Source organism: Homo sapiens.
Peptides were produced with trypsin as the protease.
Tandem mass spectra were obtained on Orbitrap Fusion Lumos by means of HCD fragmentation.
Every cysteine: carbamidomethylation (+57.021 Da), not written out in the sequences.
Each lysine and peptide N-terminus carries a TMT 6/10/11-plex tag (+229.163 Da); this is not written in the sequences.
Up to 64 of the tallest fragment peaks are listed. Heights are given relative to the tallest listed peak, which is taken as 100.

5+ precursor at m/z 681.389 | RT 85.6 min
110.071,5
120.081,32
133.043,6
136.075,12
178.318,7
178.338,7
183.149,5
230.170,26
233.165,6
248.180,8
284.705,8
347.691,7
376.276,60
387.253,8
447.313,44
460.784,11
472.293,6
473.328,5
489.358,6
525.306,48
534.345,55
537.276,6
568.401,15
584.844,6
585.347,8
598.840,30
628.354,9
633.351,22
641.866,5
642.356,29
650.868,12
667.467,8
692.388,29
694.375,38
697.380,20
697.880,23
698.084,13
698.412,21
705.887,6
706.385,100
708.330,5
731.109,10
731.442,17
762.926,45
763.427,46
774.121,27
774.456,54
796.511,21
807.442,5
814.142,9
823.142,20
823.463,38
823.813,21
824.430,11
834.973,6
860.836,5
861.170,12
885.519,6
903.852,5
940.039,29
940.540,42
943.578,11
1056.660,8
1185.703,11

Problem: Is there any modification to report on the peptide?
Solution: The answer is no.

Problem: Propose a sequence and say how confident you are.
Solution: GKEFEFSQLPLKVEFLECSAK
Certainty: almost certain, 99%

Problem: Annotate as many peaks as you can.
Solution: 120.08 (immonium F), 133.04 (immonium C(cam)), 230.17 (cleaved tag), 347.69 (y4^2), 376.28 (y1), 387.25 (b3^2), 447.31 (y2), 460.78 (b4^2), 525.31 (b5^2), 534.35 (y3), 568.40 (int(PLK)), 598.84 (b6^2), 633.35 (b7-H2O^2), 642.36 (b7^2), 667.47 (int(PLKV)), 694.38 (y4), 697.38 (b8-H2O^2), 697.88 (b8-H2O^2 iso1), 698.08 (b12^3), 698.41 (b12^3 iso1), 706.39 (b8^2), 731.11 (b13^3), 731.44 (b13^3 iso1), 762.93 (b9^2), 763.43 (b9^2 iso1), 774.12 (b14^3), 774.46 (b14^3 iso1), 796.51 (int(PLKVE)), 823.14 (b15^3), 834.97 (y10^2), 860.84 (b16^3), 861.17 (b16^3 iso1), 903.85 (b17^3), 940.04 (y12^2), 940.54 (y12^2 iso1), 943.58 (int(PLKVEF))